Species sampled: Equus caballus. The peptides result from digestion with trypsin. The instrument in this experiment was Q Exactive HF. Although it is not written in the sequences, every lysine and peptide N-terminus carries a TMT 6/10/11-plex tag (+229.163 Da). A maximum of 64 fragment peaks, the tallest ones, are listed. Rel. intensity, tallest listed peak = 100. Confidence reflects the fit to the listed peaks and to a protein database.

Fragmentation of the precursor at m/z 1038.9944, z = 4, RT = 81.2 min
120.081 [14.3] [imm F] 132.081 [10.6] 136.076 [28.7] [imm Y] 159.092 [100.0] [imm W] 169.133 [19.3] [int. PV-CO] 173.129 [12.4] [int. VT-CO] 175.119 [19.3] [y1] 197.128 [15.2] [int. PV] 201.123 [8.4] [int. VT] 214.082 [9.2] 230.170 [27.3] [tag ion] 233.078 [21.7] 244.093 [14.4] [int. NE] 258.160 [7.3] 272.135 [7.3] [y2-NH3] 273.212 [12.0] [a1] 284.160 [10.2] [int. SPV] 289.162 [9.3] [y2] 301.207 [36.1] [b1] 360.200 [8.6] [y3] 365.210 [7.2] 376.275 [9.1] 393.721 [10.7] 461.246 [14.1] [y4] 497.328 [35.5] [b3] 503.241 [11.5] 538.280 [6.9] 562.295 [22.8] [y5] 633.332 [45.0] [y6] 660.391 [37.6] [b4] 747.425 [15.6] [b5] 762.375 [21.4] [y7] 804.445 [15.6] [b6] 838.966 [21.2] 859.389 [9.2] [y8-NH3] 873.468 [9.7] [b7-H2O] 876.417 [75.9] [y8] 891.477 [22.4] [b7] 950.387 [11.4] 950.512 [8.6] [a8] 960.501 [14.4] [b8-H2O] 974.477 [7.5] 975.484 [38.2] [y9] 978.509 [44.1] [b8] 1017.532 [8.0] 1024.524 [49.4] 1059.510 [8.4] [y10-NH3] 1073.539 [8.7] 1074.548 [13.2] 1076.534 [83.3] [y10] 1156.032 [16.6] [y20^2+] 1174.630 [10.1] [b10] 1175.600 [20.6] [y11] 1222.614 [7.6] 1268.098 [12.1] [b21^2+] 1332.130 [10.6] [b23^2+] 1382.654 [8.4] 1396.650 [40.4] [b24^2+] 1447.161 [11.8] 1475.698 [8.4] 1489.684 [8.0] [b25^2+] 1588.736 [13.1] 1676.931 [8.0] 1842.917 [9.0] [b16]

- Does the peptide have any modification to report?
  No modification to report.

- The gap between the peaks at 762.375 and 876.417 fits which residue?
  They sit 114.042 apart, and that matches asparagine (N) (residue mass 114.043).

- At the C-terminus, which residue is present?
  Arginine [R].

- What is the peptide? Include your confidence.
  - APVYSGSSPVSGYFVDYREEDAGEWVTVNEATTANR - 0.99

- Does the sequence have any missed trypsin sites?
  The enzyme failed to cut after R18, giving a count of 1.

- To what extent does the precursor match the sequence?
  The deviation from the calculated m/z of 1038.9961 is -1.6 ppm.

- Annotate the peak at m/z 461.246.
  m/z 461.246 corresponds to y4, i.e. the last 4 residues (TANR), charge 1+.